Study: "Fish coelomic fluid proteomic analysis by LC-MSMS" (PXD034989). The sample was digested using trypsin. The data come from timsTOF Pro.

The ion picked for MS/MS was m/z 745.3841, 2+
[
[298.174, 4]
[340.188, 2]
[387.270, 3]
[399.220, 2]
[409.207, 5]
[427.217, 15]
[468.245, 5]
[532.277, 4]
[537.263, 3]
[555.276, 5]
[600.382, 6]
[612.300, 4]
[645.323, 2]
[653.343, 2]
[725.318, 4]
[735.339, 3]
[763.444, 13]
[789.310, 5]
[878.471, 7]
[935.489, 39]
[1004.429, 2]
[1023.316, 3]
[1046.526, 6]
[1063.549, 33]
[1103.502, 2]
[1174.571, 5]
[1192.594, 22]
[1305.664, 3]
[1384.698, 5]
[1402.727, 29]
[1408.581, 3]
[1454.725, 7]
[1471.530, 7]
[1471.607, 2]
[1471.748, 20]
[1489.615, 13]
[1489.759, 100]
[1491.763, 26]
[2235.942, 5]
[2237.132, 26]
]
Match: SPLEQGDYNVVLR [confident]
Modified residues: none | Chemical formula: C65H104N18O22 | Bond coverage: 10 of 12 | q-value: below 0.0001 | Precursor neutral mass: 1488.754 Da
Ion assignments:
1489.759 parent+
935.489 y8+
1063.549 y9+
1402.727 y12+
1192.594 y10+
427.217 b4+
763.444 y6+
878.471 y7+
600.382 y5+
1046.526 y9-NH3+
409.207 b4-H2O+
555.276 b5+
468.245 y8++
1174.571 y10-H2O+
298.174 b3+
612.300 b6+
532.277 y9++
387.270 y3+
1305.664 y11+
537.263 b5-H2O+
653.343 y11++
1103.502 b10+
340.188 internal PLE
399.220 a4+
1004.429 b9+